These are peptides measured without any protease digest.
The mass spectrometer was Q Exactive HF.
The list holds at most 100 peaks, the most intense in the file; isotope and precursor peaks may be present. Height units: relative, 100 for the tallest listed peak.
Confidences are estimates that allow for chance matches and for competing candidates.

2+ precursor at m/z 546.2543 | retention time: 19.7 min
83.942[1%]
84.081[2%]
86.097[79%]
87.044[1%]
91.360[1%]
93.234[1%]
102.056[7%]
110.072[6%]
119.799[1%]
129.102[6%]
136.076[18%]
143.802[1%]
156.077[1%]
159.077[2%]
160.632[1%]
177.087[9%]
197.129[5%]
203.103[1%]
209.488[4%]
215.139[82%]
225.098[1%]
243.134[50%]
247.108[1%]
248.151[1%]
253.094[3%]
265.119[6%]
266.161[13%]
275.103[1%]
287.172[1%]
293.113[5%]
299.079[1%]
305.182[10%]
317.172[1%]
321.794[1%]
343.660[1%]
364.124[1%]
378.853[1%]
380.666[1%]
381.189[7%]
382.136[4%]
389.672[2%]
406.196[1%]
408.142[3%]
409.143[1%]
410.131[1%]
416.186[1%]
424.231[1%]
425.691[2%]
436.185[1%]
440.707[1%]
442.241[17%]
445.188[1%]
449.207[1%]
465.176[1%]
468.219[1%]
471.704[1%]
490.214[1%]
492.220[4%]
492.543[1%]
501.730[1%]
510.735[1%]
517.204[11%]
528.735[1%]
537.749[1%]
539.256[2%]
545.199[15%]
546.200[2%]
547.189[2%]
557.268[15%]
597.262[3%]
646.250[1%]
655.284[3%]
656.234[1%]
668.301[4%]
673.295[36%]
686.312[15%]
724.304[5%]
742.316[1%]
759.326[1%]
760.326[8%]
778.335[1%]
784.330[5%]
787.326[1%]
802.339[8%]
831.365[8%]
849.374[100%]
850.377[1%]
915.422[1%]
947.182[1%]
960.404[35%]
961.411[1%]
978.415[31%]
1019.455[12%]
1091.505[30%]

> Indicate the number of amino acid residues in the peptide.
9 residues.

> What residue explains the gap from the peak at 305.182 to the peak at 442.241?
Gap: 137.059 | Match: histidine (H) | Residue mass: 137.059

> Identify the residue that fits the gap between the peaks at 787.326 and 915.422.
The distance between the peaks is 128.096, which fits the residue mass of lysine (K), 128.095.

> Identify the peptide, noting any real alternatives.
LEYEDHKSA, probability 99%

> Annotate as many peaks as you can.
177.09 is y2; 305.18 is y3; 442.24 is y4; 557.27 is y5; 686.31 is y6; 343.66 is y6(2+); 849.37 is y7; 978.42 is y8; 243.13 is b2; 406.20 is b3; 787.33 is b6; 915.42 is b7; 501.73 is b8(2+); 159.08 is y2-H2O; 287.17 is y3-H2O; 424.23 is y4-H2O; 539.26 is y5-H2O; 668.30 is y6-H2O; 831.37 is y7-H2O; 416.19 is y7-H2O(2+); 960.40 is y8-H2O; 449.21 is b7-H2O(2+); 215.14 is a2; 1091.51 is p; 225.10 is internal DH-CO; 253.09 is internal DH; 265.12 is internal EY-CO; 266.16 is internal HK; 275.10 is internal EY-H2O; 293.11 is internal EY; 364.12 is internal EDH-H2O; 381.19 is internal DHK; 382.14 is internal EDH; 408.14 is internal YED; 468.22 is internal DHKS; 545.20 is internal YEDH; 84.08 is Imm-K-NH3; 86.10 is Imm-L/I; 102.06 is Imm-E; 110.07 is Imm-H; 136.08 is Imm-Y; 409.14 is internal YED 13C; 546.20 is internal YEDH 13C; 850.38 is y7 13C; 961.41 is y8-H2O 13C